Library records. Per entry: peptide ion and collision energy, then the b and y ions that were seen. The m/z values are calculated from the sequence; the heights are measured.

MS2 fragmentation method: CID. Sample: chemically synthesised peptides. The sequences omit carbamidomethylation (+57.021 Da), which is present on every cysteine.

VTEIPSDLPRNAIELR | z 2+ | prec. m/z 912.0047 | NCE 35
288.203 (I=15) "y2";
330.166 (I=3) "b3";
417.246 (I=1) "y3";
443.250 (I=3) "b4";
484.785 (I=3) "y8^2+";
530.330 (I=2) "y4";
540.303 (I=1) "b5";
541.327 (I=100) "y9^2+";
598.841 (I=2) "y10^2+";
601.367 (I=3) "y5";
627.335 (I=1) "b6";
642.357 (I=1) "y11^2+";
647.344 (I=1) "b12^2+";
690.883 (I=19) "y12^2+";
715.410 (I=7) "y6";
742.362 (I=5) "b7";
747.425 (I=74) "y13^2+";
768.407 (I=1) "b14^2+";
811.947 (I=5) "y14^2+";
824.949 (I=1) "b15^2+";
855.446 (I=3) "b8";
862.471 (I=3) "y15^2+";
871.511 (I=3) "y7";
952.499 (I=2) "b9";
968.564 (I=6) "y8";
1081.648 (I=20) "y9";
1108.600 (I=3) "b10";
1196.675 (I=1) "y10";
1222.643 (I=2) "b11";
1283.707 (I=1) "y11";
1293.680 (I=1) "b12";
1380.759 (I=4) "y12";
1406.764 (I=4) "b13";
1493.844 (I=1) "y13";
1535.806 (I=38) "b14";
1622.886 (I=1) "y14";
1648.891 (I=8) "b15"

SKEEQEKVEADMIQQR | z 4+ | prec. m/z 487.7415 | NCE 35
152.092 (I=1) "y2^2+";
173.092 (I=1) "b3^2+";
175.119 (I=1) "y1";
216.122 (I=4) "y3^2+";
216.134 (I=4) "b2";
272.664 (I=4) "y4^2+";
287.143 (I=1) "b7^3+";
303.178 (I=7) "y2";
320.166 (I=1) "b8^3+";
338.184 (I=2) "y5^2+";
345.177 (I=1) "b3";
363.180 (I=1) "b9^3+";
366.164 (I=1) "b6^2+";
395.697 (I=1) "y6^2+";
406.548 (I=1) "y10^3+";
425.202 (I=3) "b11^3+";
430.211 (I=1) "b7^2+";
431.216 (I=54) "y7^2+";
431.236 (I=54) "y3";
449.563 (I=1) "y11^3+";
468.882 (I=8) "b12^3+";
474.219 (I=1) "b4";
479.746 (I=1) "b8^2+";
492.249 (I=1) "y12^3+";
535.263 (I=1) "y13^3+";
544.267 (I=8) "b9^2+";
544.320 (I=8) "y4";
545.271 (I=2) "y9^2+";
549.263 (I=6) "b14^3+";
578.277 (I=1) "y14^3+";
579.786 (I=3) "b10^2+";
591.949 (I=1) "b15^3+";
602.278 (I=2) "b5";
609.319 (I=1) "y10^2+";
620.976 (I=1) "y15^3+";
637.299 (I=30) "b11^2+";
673.840 (I=1) "y11^2+";
675.361 (I=1) "y5";
702.819 (I=100) "b12^2+";
731.321 (I=2) "b6";
737.870 (I=1) "y12^2+";
759.361 (I=10) "b13^2+";
790.388 (I=1) "y6";
802.391 (I=1) "y13^2+";
823.391 (I=1) "b14^2+";
859.416 (I=1) "b7";
861.425 (I=1) "y7";
958.484 (I=1) "b8";
1158.564 (I=1) "b10"

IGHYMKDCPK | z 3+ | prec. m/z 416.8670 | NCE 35
147.113 (I=1) "y1";
171.113 (I=2) "b2";
236.121 (I=1) "b4^2+";
244.166 (I=2) "y2";
260.115 (I=1) "y4^2+";
308.172 (I=2) "b3";
324.163 (I=1) "y5^2+";
365.689 (I=1) "b6^2+";
389.683 (I=6) "y6^2+";
404.196 (I=10) "y3";
423.202 (I=1) "b7^2+";
471.215 (I=8) "y7^2+";
471.235 (I=8) "b4";
503.218 (I=5) "b8^2+";
519.223 (I=5) "y4";
539.744 (I=23) "y8^2+";
551.744 (I=4) "b9^2+";
568.255 (I=100) "y9^2+";
602.276 (I=3) "b5";
647.318 (I=2) "y5";
730.370 (I=1) "b6";
778.359 (I=1) "y6";
845.397 (I=1) "b7";
941.422 (I=2) "y7";
1005.428 (I=1) "b8"

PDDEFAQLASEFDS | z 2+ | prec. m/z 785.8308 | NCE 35
221.077 (I=1) "y2";
328.114 (I=4) "b3";
368.145 (I=9) "y3";
457.157 (I=8) "b4";
497.188 (I=7) "y4";
584.220 (I=63) "y5";
604.225 (I=20) "b5";
655.257 (I=68) "y6";
675.262 (I=29) "b6";
768.341 (I=92) "y7";
803.321 (I=48) "b7";
896.400 (I=26) "y8";
916.405 (I=65) "b8";
967.437 (I=27) "y9";
987.442 (I=100) "b9";
1074.474 (I=15) "b10";
1114.505 (I=7) "y10";
1203.516 (I=13) "b11";
1243.548 (I=1) "y11";
1350.585 (I=9) "b12";
1465.612 (I=1) "b13";
1473.602 (I=1) "y13"

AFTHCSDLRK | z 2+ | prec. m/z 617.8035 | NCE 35
219.113 (I=3) "b2";
303.214 (I=12) "y2";
320.160 (I=4) "b3";
389.697 (I=2) "y6^2+";
416.298 (I=99) "y3";
457.219 (I=9) "b4";
458.227 (I=29) "y7^2+";
508.751 (I=65) "y8^2+";
531.325 (I=8) "y4";
544.751 (I=41) "b9^2+";
582.285 (I=18) "y9^2+";
704.282 (I=4) "b6";
778.388 (I=46) "y6";
819.309 (I=100) "b7";
915.447 (I=19) "y7";
932.393 (I=5) "b8";
1016.494 (I=11) "y8";
1088.494 (I=5) "b9";
1163.563 (I=1) "y9"

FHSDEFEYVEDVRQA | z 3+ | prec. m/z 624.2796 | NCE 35
187.611 (I=1) "y3^2+";
218.114 (I=6) "y2";
237.145 (I=1) "y4^2+";
244.100 (I=1) "b4^2+";
285.135 (I=3) "b2";
294.659 (I=1) "y5^2+";
308.622 (I=1) "b5^2+";
359.180 (I=6) "y6^2+";
372.167 (I=1) "b3";
374.215 (I=37) "y3";
382.156 (I=1) "b6^2+";
408.714 (I=16) "y7^2+";
446.677 (I=8) "b7^2+";
473.283 (I=22) "y4";
487.194 (I=5) "b4";
490.246 (I=19) "y8^2+";
577.743 (I=76) "b9^2+";
588.310 (I=59) "y5";
616.236 (I=1) "b5";
628.301 (I=11) "y10^2+";
642.264 (I=37) "b10^2+";
692.823 (I=1) "y11^2+";
699.778 (I=34) "b11^2+";
717.353 (I=100) "y6";
749.312 (I=34) "b12^2+";
763.305 (I=5) "b6";
816.421 (I=18) "y7";
827.363 (I=92) "b13^2+";
862.382 (I=1) "y14^2+";
891.392 (I=58) "b14^2+";
892.347 (I=39) "b7";
979.484 (I=4) "y8";
1055.411 (I=36) "b8";
1108.527 (I=1) "y9";
1154.479 (I=10) "b9";
1283.521 (I=1) "b10";
1384.638 (I=1) "y11";
1398.548 (I=1) "b11";
1497.617 (I=1) "b12";
1499.665 (I=1) "y12"

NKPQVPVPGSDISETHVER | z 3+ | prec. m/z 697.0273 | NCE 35
243.145 (I=3) "b2";
270.648 (I=1) "y4^2+";
284.166 (I=1) "b5^2+";
304.162 (I=1) "y2";
321.172 (I=2) "y5^2+";
332.692 (I=1) "b6^2+";
340.198 (I=1) "b3";
382.227 (I=1) "b7^2+";
385.693 (I=1) "y6^2+";
403.230 (I=3) "y3";
429.209 (I=2) "y7^2+";
430.753 (I=1) "b8^2+";
459.264 (I=1) "b9^2+";
468.257 (I=2) "b4";
485.751 (I=6) "y8^2+";
540.289 (I=4) "y4";
543.265 (I=1) "y9^2+";
560.293 (I=2) "b11^2+";
567.325 (I=10) "b5";
586.781 (I=2) "y10^2+";
615.291 (I=2) "y11^2+";
616.835 (I=13) "b12^2+";
641.337 (I=7) "y5";
660.351 (I=4) "b13^2+";
663.818 (I=51) "y12^2+";
664.378 (I=51) "b6";
713.352 (I=1) "y13^2+";
761.878 (I=25) "y14^2+";
763.446 (I=15) "b7";
770.379 (I=34) "y6";
775.396 (I=1) "b15^2+";
811.413 (I=8) "y15^2+";
843.926 (I=5) "b16^2+";
857.411 (I=13) "y7";
860.499 (I=1) "b8";
875.442 (I=1) "y16^2+";
917.520 (I=1) "b9";
923.968 (I=100) "y17^2+";
957.981 (I=4) "b18^2+";
970.495 (I=4) "y8";
1004.552 (I=1) "b10";
1085.522 (I=1) "y9";
1119.579 (I=3) "b11";
1172.554 (I=1) "y10";
1229.576 (I=1) "y11";
1232.663 (I=1) "b12";
1326.628 (I=6) "y12";
1448.738 (I=1) "b14";
1522.750 (I=4) "y14";
1549.786 (I=1) "b15";
1621.818 (I=1) "y15"

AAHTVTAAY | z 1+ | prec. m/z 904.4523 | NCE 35
280.140 (I=1) "b3";
324.155 (I=1) "y3";
381.188 (I=4) "b4";
425.203 (I=1) "y4";
480.257 (I=12) "b5";
524.271 (I=1) "y5";
581.304 (I=14) "b6";
625.319 (I=1) "y6";
652.341 (I=42) "b7";
723.378 (I=100) "b8";
762.378 (I=10) "y7";
833.415 (I=1) "y8"